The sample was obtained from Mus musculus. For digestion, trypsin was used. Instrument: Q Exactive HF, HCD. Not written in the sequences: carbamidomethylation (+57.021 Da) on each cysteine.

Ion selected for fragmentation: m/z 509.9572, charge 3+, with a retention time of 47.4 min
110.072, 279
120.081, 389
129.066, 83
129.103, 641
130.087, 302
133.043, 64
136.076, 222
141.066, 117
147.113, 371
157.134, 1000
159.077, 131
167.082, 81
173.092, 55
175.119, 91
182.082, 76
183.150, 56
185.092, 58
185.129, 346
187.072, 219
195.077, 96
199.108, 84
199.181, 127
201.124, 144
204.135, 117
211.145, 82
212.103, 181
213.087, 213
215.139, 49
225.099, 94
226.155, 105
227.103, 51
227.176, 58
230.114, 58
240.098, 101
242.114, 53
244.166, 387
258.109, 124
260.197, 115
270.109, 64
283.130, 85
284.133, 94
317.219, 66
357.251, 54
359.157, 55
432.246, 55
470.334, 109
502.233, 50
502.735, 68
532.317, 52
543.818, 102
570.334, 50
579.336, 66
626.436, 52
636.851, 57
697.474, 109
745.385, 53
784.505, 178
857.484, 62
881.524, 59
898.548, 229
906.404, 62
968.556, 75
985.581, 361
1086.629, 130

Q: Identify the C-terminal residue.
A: Lysine [K].

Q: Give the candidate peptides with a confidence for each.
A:
  ALADATSNSARPLLK (99%)

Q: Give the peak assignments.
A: 157.134 [a2]; 129.103 [y1-H2O]; 147.113 [y1]; 985.581 [y9]; 185.129 [b2]; 130.087 [y1-NH3]; 898.548 [y8]; 187.072 [internal-AD]; 784.505 [y7]; 159.077 [internal-SA]; 1086.629 [y10]; 199.181 [internal-LL-CO]; 258.109 [internal-ADA]; 141.066 [internal-SA-H2O]; 260.197 [y2]; 470.334 [y4]; 697.474 [y6]; 543.818 [y10 2+]; 211.145 [internal-PL]; 968.556 [y9-NH3]; 579.336 [y11 2+]; 881.524 [y8-NH3]; 227.176 [internal-LL]; 636.851 [y12 2+]; 183.150 [internal-PL-CO]; 359.157 [internal-ADAT]; 173.092 [internal-AT]; 626.436 [y5]; 570.334 [y11-H2O 2+]

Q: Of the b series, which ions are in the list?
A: b2.

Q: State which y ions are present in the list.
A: y1, y2, y4, y5, y6, y7, y8, y9, y10, y11 and y12.

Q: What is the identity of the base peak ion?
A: Peak m/z 157.134 -> a2: the first 2 residues (AL), charge 1+, minus CO.

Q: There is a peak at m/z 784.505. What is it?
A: The ion y7 gives the peak at m/z 784.505; it corresponds to the last 7 residues (SARPLLK), charge 1+.